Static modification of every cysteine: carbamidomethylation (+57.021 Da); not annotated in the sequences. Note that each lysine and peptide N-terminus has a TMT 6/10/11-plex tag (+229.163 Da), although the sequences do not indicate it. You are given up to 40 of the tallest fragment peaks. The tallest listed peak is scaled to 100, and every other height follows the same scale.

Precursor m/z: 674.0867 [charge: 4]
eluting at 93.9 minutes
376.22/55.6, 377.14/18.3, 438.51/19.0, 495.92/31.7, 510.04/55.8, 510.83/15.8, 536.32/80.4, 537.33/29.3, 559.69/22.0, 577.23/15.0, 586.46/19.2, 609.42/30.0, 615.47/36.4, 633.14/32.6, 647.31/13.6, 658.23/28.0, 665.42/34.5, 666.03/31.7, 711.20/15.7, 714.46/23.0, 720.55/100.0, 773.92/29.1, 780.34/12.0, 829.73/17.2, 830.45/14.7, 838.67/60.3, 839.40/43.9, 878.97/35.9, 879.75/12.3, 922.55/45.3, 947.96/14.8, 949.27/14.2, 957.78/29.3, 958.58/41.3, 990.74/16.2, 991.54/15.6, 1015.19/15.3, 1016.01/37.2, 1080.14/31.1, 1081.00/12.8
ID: HFSISGCPLYHNLSADECK, probability 90%
PTMs: only the fixed ones
Formula: C112[13C]8H183N29[15N]2O35S2
Theoretical neutral mass: 2692.3143 Da
Precursor mass error: +1.2 ppm
Explained intensity: 39%
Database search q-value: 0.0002
Source protein: Histone acetyltransferase KAT7 (KAT7, O95251)
Protein's organism: Homo sapiens
Peak assignments: y1+ at 376.22, y1+ 13C at 377.14, b7++ at 510.04, y2+ at 536.32, y2+ 13C at 537.33, y12+++ at 559.69, y3-H2O+ at 647.31, y3+ at 665.42, b4+ at 714.46, y4+ at 780.34, y12++ at 838.67, b15++ at 957.78, y15++ at 990.74, b16++ at 1015.19

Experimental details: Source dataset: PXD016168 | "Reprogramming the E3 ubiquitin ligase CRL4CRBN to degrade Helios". Taxonomy: Homo sapiens. Recorded for this sample: run type: fraction series; strain: Jurkat; material: cells; health: T-cell acute lymphoblastic leukemia cell line; time: 4 hours; tmt channels: vehicle (DMSO) x3, ALV1 1 µM, ALV2 1 µM; fraction: 1. Digest: trypsin. Fragment spectra were generated by CID and measured on Orbitrap Fusion Lumos. Low-resolution MS/MS; allow 0.5 m/z on fragment masses.